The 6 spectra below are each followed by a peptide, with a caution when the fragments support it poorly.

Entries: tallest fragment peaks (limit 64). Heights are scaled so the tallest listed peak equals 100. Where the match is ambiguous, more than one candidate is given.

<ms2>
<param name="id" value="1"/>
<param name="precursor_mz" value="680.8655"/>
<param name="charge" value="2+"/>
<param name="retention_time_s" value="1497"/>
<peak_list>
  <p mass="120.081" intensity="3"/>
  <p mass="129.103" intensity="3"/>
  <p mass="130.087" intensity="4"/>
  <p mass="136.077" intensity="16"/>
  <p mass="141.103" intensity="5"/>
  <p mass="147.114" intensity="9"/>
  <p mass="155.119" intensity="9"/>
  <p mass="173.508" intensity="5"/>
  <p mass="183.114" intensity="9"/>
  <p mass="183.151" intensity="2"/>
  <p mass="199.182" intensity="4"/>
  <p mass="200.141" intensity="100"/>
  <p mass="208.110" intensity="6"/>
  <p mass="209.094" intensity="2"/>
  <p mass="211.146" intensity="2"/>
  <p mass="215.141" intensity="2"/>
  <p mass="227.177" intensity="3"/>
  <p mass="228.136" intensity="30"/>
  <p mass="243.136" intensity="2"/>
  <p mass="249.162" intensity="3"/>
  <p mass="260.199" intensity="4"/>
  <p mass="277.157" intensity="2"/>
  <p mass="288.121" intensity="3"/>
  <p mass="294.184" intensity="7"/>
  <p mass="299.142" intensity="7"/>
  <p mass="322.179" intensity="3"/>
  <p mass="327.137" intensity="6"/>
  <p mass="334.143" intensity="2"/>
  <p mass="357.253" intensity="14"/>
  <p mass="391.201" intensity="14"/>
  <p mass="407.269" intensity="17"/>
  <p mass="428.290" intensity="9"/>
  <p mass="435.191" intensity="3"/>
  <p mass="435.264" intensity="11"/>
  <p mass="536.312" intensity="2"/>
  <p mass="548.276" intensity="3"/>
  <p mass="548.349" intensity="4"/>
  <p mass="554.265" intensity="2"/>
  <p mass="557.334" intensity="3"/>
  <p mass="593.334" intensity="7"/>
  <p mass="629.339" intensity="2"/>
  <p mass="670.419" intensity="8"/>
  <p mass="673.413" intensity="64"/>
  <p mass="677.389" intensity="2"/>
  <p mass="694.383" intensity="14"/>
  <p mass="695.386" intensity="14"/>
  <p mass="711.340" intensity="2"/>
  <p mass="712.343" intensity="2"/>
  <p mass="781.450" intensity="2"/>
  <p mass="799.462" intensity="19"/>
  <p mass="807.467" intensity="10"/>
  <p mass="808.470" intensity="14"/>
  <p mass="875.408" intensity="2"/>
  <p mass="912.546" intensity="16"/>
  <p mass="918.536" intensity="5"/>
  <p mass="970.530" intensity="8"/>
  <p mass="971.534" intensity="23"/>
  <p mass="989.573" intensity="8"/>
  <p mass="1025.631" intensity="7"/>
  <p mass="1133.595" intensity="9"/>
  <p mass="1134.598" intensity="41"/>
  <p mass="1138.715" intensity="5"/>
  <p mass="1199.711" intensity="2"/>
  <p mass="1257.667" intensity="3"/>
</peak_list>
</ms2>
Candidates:
- NIYYITGEFLK, 75%
Observed mass: 1359.716 Da
Assignments: 147.114 y1; 260.199 y2; 407.269 y3; 536.312 y4; 593.334 y5; 694.383 y6; 807.467 y7; 970.530 y8; 1133.595 y9; 228.136 b2; 391.201 b3; 554.265 b4; 129.103 y1-H2O; 130.087 y1-NH3; 200.141 a2; 288.121 int. TGE; 334.143 int. GEF; 435.191 int. TGEF; 120.081 imm(F); 136.077 imm(Y)

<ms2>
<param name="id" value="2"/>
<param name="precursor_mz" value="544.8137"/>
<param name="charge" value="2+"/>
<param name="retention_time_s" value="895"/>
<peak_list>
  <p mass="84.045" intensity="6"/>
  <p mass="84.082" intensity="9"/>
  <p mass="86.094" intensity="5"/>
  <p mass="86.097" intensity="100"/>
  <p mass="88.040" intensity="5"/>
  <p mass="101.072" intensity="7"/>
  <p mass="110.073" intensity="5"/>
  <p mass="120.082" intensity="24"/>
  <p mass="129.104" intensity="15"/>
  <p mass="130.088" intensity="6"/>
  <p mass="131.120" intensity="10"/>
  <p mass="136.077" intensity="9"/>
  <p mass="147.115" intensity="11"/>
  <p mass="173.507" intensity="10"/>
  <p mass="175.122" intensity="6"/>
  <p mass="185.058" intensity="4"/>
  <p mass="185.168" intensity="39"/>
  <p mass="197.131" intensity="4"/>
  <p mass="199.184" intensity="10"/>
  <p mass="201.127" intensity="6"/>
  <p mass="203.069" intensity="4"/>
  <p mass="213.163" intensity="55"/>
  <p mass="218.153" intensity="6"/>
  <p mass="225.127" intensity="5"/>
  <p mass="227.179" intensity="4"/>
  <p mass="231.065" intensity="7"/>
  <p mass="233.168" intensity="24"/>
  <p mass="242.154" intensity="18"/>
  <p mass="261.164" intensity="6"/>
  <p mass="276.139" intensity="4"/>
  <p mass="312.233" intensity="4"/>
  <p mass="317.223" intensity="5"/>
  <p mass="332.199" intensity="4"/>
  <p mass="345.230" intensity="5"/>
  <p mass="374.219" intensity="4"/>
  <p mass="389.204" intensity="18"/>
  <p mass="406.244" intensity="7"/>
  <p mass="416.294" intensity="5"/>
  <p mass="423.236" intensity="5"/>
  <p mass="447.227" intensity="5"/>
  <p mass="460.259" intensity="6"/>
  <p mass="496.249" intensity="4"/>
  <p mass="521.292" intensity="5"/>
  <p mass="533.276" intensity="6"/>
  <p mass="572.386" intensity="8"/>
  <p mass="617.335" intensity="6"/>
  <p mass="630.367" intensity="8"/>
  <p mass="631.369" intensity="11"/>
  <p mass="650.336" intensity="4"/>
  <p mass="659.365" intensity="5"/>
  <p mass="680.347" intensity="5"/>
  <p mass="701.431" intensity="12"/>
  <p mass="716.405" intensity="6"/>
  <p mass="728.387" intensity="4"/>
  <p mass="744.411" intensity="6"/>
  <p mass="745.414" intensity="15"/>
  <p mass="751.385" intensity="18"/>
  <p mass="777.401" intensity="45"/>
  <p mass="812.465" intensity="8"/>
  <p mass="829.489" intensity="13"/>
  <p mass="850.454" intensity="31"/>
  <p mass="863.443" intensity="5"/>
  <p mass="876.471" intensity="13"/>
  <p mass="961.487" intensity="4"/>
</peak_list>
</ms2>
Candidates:
- IVVPFNQGSK, 99%
Elemental formula: C50H81N13O14
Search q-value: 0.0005
Observed mass: 1087.613 Da
Termini: one end was not made by the enzyme
Assignments: 147.115 y1; 533.276 y5; 680.347 y6; 777.401 y7; 389.204 y7²⁺; 876.471 y8; 213.163 b2; 312.233 b3; 129.104 y1-H2O; 130.088 y1-NH3; 185.168 a2; 197.131 int. VP; 84.045 imm(Q-NH3); 84.082 imm(K-NH3); 86.097 imm(L/I); 101.072 imm(Q); 120.082 imm(F)

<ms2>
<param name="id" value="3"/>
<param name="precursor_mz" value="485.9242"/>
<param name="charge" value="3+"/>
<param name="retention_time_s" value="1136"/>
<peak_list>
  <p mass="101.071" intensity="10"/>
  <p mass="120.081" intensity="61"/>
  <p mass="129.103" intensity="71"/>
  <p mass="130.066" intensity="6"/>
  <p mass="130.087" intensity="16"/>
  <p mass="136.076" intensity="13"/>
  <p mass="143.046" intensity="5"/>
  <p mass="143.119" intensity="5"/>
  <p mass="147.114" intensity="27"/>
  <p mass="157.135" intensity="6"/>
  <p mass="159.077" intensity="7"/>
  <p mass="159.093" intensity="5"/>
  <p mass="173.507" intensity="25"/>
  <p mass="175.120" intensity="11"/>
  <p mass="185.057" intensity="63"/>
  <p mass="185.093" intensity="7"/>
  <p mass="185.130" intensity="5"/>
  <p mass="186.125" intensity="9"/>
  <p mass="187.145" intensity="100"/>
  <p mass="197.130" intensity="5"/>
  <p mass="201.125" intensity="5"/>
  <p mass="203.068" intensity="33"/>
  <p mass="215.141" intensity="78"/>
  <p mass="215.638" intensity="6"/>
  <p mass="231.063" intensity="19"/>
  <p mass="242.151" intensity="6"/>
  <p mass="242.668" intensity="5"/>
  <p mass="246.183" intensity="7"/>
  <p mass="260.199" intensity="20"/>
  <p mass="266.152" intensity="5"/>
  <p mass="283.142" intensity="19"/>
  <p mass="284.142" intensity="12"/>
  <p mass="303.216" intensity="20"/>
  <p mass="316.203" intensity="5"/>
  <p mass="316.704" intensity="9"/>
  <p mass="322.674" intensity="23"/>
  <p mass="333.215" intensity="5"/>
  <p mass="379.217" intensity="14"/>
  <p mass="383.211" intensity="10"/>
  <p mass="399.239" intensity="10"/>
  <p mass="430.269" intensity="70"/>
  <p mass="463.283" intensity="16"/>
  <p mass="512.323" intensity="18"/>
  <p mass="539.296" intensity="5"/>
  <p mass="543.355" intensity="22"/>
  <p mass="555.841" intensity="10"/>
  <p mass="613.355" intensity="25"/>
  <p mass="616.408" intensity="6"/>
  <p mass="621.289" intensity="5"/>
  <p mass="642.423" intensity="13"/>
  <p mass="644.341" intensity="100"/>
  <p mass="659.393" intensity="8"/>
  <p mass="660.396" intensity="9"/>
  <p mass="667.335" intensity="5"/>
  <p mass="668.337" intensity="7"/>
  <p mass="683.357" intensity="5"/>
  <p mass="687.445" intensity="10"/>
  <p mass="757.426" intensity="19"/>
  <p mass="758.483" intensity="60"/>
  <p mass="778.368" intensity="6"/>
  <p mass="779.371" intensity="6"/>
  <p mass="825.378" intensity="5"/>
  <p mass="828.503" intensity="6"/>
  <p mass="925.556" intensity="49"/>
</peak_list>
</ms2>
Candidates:
- DDN[Deamidated]GKPWVLPSVK, 99%
Elemental formula: C66H102N16O21
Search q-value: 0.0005
Observed mass: 1454.751 Da
Assignments: 147.114 y1; 246.183 y2; 333.215 y3; 430.269 y4; 215.638 y4²⁺; 543.355 y5; 642.423 y6; 828.503 y7; 925.556 y8; 463.283 y8²⁺; 555.841 y10²⁺; 613.355 y11²⁺; 231.063 b2; 129.103 y1-H2O; 130.087 y1-NH3; 203.068 a2; 383.211 int. PWV; 399.239 int. WVL; 159.093 imm(W)

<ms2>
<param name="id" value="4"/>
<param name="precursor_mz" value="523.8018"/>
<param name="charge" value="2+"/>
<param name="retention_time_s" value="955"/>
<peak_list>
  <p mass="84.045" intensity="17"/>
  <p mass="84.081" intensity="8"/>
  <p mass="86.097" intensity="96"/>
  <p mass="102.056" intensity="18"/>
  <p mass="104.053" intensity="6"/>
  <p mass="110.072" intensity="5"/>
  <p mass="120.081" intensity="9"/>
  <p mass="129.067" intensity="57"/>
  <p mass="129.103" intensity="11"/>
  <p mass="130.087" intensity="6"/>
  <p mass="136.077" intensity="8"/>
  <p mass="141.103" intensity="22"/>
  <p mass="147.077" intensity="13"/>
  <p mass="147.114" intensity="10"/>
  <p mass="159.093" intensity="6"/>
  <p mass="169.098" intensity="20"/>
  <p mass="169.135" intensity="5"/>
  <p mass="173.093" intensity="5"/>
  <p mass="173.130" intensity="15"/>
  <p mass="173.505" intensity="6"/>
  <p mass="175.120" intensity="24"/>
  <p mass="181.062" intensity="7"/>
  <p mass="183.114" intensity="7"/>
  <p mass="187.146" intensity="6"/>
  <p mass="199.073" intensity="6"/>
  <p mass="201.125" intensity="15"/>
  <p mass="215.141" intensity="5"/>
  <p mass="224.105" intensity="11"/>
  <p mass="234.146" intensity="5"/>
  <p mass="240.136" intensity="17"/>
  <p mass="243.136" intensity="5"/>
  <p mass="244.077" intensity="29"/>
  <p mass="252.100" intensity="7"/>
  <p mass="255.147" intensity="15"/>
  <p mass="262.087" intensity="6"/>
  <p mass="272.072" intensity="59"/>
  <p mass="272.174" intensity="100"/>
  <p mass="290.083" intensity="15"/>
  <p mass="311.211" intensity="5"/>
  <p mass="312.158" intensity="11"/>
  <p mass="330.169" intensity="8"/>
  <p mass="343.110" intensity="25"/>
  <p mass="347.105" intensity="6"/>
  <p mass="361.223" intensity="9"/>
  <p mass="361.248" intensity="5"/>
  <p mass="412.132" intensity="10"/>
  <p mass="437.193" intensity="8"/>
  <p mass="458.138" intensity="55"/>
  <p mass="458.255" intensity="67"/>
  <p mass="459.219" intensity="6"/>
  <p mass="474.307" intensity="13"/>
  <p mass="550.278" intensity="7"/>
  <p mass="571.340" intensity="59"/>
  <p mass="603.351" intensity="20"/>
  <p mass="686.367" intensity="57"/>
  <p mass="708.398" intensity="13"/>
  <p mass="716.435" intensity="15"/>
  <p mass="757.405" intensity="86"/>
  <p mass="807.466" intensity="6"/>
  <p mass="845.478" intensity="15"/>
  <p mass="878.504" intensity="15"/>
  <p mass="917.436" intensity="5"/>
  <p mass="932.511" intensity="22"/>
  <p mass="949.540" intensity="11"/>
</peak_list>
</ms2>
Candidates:
- PAAVFAETLK, 90%
Elemental formula: C49H79N11O14
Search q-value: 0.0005
Observed mass: 1045.589 Da
Assignments: 147.114 y1; 361.248 y3; 708.398 y6; 807.466 y7; 878.504 y8; 949.540 y9; 169.098 b2; 240.136 b3; 129.103 y1-H2O; 130.087 y1-NH3; 932.511 y9-NH3; 141.103 a2; 84.045 imm(E-H2O); 84.081 imm(K-NH3); 86.097 imm(L/I); 102.056 imm(E); 120.081 imm(F)

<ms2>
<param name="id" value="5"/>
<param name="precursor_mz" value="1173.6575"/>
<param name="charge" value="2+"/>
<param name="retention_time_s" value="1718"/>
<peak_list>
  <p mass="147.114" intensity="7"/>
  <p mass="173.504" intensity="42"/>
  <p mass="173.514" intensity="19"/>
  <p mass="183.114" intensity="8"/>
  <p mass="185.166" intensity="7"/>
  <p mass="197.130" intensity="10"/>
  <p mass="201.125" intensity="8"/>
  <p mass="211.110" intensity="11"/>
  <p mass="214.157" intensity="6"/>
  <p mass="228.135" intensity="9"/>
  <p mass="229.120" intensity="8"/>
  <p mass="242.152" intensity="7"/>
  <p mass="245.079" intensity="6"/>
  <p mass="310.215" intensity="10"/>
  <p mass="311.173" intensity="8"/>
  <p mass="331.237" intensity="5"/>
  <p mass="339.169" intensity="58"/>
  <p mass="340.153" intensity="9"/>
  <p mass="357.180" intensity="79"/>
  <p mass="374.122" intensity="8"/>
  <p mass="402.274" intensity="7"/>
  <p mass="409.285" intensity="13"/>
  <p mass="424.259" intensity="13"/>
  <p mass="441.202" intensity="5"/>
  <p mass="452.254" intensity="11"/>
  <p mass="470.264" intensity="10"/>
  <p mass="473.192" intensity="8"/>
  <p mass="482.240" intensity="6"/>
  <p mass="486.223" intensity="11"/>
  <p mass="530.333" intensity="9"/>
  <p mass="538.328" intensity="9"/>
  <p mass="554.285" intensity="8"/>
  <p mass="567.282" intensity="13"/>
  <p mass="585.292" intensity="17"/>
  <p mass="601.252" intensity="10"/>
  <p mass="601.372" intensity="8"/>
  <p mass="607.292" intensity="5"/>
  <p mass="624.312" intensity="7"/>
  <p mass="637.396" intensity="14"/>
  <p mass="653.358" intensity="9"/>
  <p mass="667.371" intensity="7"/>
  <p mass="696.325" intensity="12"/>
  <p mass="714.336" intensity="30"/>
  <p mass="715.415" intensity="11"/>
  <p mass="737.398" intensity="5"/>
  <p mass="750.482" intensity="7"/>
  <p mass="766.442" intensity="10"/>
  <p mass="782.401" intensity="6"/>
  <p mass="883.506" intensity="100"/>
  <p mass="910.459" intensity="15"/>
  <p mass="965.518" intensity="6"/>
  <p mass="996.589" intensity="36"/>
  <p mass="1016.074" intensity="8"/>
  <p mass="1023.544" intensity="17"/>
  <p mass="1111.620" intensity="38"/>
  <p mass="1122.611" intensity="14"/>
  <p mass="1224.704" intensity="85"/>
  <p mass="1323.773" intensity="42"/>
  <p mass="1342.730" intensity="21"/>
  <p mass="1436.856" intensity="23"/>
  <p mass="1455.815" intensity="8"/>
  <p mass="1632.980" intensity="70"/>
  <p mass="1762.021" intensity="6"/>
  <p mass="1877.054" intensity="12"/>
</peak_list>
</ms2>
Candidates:
- EVQIDEPVLVLDLPANAQAAIK, 99%
Elemental formula: C105H176N26O34
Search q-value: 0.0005
Observed mass: 2345.300 Da
Termini: one end was not made by the enzyme
Assignments: 147.114 y1; 331.237 y3; 402.274 y4; 530.333 y5; 601.372 y6; 715.415 y7; 883.506 y9; 996.589 y10; 1111.620 y11; 1224.704 y12; 1323.773 y13; 1436.856 y14; 1632.980 y16; 1762.021 y17; 1877.054 y18; 229.120 b2; 357.180 b3; 470.264 b4; 585.292 b5; 714.336 b6; 910.459 b8; 1023.544 b9; 1122.611 b10; 211.110 b2-H2O; 339.169 b3-H2O; 340.153 b3-NH3; 452.254 b4-H2O; 567.282 b5-H2O; 696.325 b6-H2O; 201.125 a2; 197.130 int. PV; 214.157 int. QI-CO; 228.135 int. VQ; 242.152 int. QI; 245.079 int. DE; 310.215 int. PVL; 409.285 int. PVLV; 441.202 int. DEPV; 482.240 int. PANAQ; 486.223 int. QIDE; 637.396 int. PVLVLD

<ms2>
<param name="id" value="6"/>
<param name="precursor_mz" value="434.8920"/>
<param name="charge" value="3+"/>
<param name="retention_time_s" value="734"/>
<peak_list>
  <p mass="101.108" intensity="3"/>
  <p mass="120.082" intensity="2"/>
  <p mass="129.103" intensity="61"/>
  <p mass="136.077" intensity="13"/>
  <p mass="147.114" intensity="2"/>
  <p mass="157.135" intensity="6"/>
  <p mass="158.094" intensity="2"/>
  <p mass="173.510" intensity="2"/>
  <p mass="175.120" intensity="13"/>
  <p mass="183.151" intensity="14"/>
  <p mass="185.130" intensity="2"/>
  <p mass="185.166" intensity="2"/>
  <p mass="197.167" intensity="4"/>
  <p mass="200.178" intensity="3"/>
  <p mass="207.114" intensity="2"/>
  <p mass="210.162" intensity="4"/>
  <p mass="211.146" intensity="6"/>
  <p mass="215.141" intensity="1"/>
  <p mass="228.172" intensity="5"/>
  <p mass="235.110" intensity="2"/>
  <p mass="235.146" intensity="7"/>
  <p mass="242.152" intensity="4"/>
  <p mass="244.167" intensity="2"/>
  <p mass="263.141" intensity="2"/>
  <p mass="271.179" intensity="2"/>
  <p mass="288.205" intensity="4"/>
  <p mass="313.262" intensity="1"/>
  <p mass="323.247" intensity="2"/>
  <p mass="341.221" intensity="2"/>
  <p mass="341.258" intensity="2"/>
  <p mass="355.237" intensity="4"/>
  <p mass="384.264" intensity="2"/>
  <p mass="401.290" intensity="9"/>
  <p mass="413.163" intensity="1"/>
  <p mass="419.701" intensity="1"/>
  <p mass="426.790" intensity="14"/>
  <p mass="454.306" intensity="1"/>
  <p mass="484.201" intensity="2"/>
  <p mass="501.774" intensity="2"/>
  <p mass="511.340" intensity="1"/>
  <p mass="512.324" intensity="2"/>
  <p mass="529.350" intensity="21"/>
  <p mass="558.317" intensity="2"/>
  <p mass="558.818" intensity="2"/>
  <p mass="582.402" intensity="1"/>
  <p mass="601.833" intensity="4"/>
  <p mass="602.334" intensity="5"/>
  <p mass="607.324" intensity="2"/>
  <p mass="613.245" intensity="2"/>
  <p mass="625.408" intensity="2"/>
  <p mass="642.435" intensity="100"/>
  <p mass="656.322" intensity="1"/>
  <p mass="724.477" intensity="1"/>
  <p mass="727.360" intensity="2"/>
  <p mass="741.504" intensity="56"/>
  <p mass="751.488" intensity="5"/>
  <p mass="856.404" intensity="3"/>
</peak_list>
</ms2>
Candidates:
- VYAIEATCHAPK, 75%
Observed mass: 1301.654 Da
Assignments: 147.114 y1; 244.167 y2; 656.322 y6; 727.360 y7; 856.404 y8; 263.141 b2; 129.103 y1-H2O; 419.701 y8-H2O²⁺; 235.146 a2; 101.108 imm(K); 136.077 imm(Y)

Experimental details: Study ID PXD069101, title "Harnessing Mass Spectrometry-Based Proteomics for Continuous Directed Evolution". Derived from Saccharomyces cerevisiae. Digestion enzyme: trypsin. The data were collected using HCD fragmentation.